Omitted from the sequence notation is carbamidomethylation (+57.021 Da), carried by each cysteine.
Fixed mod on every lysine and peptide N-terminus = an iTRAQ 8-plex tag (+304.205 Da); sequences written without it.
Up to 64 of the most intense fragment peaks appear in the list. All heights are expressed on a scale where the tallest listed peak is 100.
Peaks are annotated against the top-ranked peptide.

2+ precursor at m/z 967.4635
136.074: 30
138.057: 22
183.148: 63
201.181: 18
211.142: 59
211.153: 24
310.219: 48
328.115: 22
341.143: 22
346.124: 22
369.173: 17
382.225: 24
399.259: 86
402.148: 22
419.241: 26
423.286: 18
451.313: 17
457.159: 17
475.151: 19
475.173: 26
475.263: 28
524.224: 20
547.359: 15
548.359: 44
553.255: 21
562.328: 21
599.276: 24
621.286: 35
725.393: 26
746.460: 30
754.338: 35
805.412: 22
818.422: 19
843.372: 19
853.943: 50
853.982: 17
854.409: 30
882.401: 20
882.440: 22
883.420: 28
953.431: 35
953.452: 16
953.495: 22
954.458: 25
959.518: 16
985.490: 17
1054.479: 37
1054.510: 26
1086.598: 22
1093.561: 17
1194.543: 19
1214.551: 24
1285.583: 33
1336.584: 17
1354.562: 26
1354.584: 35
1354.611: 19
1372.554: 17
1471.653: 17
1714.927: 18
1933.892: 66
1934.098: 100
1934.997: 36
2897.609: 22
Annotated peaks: 136.074 Y immonium, 399.259 y4, 562.328 y5, 818.422 b5-64, 882.401 b5, 953.452 b6, 1054.510 b7, 1214.551 b8, 1285.583 b9, 1354.584 b10-18
Best candidate: NM[Oxidation]CGVATCASYPIVA - almost certain
Modified residues: oxidation on M2
Elemental formula: C74[13C]7H132N21[15N]O26S3
Theoretical neutral mass: 1932.9050 Da
Precursor error: +3.8 ppm
Bonds covered: 7 of 14
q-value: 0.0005
Precursor neutral mass: 1932.912 Da
Order taken from the database: N1-V5, P12-A15

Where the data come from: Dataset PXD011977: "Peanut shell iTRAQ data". Species sampled: Arachis hypogaea. Experimental condition: run type: fraction series; material: shell; extract: high-pH reversed-phase peptide fraction; itraq channels: mixed treatment conditions. The digest was prepared with trypsin. Mass spectrometer used: TripleTOF 5600.